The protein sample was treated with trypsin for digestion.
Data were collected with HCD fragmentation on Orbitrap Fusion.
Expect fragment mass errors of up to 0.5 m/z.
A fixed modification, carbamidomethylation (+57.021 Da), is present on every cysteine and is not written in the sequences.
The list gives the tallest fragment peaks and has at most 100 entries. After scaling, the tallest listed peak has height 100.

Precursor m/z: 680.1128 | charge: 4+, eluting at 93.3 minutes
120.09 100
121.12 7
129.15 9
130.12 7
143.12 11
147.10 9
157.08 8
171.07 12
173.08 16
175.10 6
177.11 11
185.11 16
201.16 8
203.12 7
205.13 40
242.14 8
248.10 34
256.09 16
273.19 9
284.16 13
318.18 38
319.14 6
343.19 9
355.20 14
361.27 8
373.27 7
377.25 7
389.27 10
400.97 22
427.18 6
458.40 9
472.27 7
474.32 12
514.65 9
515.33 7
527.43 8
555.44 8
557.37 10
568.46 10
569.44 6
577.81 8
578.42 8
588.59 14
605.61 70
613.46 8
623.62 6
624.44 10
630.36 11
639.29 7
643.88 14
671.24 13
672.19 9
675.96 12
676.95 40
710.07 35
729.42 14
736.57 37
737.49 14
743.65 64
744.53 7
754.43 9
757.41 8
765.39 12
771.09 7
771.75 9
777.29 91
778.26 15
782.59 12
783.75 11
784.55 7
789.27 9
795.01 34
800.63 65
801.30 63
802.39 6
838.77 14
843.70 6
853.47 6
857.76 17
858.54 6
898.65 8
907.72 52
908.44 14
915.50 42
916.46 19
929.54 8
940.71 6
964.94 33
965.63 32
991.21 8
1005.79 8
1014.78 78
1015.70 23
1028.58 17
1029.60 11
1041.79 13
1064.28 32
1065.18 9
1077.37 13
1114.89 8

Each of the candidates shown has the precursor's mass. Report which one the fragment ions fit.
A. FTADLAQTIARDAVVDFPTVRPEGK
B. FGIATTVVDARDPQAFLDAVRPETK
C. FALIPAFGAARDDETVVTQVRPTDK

B; FGIATTVVDARDPQAFLDAVRPETK. b and y ions that find a matching peak: 11 for A, 35 for B and 10 for C.

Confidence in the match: near certain
Fragment matches:
imm F: 120.09
y21+++: 777.29
y18++: 1014.78
y16+++: 605.61
y20+++: 743.65
y16++: 907.72
y8+: 915.50
y18+++: 676.95
b2+: 205.13
b3+: 318.18
y13++ or b14++: 736.57
y19+++: 710.07
y2+: 248.10
y17++: 964.94
y19++: 1064.28
y7++: 400.97
y8+ 13C: 916.46
y9+: 1028.58
y24+++ or b24+++: 857.76
y23+++: 838.77
y6+: 729.42
y4+: 474.32
precursor-H2O++++: 675.96
y9+ 13C: 1029.60
a2+: 177.11
y5+: 630.36
b4+: 389.27
y8++: 458.40
y1+: 147.10
y1-H2O+: 129.15
y20++: 1114.89
a4+: 361.27
b5-H2O+: 472.27
y3+: 377.25